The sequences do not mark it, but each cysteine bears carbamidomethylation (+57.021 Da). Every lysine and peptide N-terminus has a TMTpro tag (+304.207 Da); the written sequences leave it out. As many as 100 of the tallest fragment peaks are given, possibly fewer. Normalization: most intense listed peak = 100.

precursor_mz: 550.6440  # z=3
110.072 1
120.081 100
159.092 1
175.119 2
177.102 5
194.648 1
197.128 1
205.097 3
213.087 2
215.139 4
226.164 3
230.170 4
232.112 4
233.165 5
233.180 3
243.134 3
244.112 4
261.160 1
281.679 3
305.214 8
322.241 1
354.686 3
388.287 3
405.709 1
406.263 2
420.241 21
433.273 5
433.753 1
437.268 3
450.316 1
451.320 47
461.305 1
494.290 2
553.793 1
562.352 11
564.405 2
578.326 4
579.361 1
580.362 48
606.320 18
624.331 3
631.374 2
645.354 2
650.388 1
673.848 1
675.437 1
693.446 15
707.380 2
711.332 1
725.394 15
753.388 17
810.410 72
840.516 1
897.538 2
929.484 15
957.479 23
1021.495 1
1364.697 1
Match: DWFGFLEK, 0.99
Formula: C68[13C]14H118N12[15N]4O19 | Calculated monoisotopic mass: 1648.9110 Da | Precursor error: -0.5 ppm | Share of listed intensity explained: 87% | Bond coverage: 7 of 7 | Protein: Astrocytic phosphoprotein PEA-15 (PEA15, A0A9F5JC97) | Residues: 70-77 | Observed mass: 1648.910 Da
Peak identities:
  120.081 F immonium
  159.092 W immonium
  177.102 int FG-CO
  205.097 int FG
  215.139 int LE-CO
  226.164 y(1)++
  233.165 int FL-CO
  243.134 int LE
  261.160 int FL
  281.679 y(2)-H2O++
  305.214 tag ion
  420.241 b(1)
  451.320 y(1)
  562.352 y(2)-H2O
  578.326 a(2)
  580.362 y(2)
  606.320 b(2)
  675.437 y(3)-H2O
  693.446 y(3)
  725.394 a(3)
  753.388 b(3)
  810.410 b(4)
  840.516 y(4)
  897.538 y(5)
  929.484 a(5)
  957.479 b(5)

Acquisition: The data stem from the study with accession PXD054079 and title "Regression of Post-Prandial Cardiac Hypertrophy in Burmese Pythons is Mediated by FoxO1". Organism: Python bivittatus. Conditions of this sample: material: heart ventricle tissue; mixed: pooled feeding timepoints (TMT multiplex). The protein sample was treated with trypsin for digestion. Recorded on Q Exactive HF-X. Multiply charged fragments may be listed at their singly charged m/z, since the data were charge-deconvoluted.